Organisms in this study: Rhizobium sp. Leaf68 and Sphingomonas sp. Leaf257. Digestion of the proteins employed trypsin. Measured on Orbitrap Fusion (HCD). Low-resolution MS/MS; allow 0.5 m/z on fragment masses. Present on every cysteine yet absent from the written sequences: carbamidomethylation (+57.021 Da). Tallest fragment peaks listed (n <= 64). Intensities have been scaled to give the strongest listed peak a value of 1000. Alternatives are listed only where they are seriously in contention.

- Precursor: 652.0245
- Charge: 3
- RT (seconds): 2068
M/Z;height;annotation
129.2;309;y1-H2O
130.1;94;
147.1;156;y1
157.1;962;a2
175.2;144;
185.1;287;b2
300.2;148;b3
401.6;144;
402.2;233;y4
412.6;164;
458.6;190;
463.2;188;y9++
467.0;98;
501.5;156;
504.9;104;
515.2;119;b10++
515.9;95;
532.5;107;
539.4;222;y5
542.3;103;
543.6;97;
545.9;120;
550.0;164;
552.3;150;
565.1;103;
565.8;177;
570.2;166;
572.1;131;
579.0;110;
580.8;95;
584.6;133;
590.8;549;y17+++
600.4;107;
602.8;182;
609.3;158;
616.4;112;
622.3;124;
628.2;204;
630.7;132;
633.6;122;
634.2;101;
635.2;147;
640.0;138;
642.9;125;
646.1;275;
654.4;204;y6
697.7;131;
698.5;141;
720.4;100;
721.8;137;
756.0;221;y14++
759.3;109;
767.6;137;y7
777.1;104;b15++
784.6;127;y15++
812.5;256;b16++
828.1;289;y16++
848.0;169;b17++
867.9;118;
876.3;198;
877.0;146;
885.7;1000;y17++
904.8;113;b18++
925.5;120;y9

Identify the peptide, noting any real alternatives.
#1 AIDSGKLKTDGTIDHAALK - 0.99

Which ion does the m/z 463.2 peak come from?
The ion y9++ accounts for m/z 463.2: the last 9 residues (GTIDHAALK), charge 2+.